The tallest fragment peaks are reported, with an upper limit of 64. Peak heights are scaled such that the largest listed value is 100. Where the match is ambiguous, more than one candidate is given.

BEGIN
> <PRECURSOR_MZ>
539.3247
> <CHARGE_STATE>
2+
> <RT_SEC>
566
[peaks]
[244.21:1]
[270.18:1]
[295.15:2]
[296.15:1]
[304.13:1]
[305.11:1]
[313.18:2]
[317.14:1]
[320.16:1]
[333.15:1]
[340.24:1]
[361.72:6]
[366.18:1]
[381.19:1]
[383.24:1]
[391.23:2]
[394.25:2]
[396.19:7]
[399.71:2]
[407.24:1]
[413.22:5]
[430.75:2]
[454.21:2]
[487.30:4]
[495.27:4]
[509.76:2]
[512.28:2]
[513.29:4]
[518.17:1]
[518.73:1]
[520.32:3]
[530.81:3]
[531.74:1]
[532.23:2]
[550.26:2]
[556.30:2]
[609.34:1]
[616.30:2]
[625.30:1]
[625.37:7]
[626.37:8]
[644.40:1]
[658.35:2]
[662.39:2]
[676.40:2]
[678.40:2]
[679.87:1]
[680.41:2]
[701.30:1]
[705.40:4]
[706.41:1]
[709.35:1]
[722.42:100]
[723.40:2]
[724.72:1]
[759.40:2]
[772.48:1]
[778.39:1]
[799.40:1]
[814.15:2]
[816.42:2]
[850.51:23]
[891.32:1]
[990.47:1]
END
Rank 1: NIKPLVTHR (98%)
Mods: none
Error: -9.8 ppm
Intensity explained: 64%
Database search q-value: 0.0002
Observed mass: 1076.635 Da
Termini: one end was not made by the enzyme
Order not shown by the fragments: N1-I2, T7-R9
Peaks accounted for:
- 413.22: y3
- 512.28: y4
- 625.37: y5
- 722.42: y6
- 361.72: y6^2
- 850.51: y7
- 295.15: y2-NH3
- 396.19: y3-NH3
- 495.27: y4-NH3
- 705.40: y6-NH3
- 530.81: p-NH3^2

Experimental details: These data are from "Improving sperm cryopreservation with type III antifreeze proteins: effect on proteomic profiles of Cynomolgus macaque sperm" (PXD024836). The peptides come from proteins digested with trypsin. Data were collected on timsTOF Pro.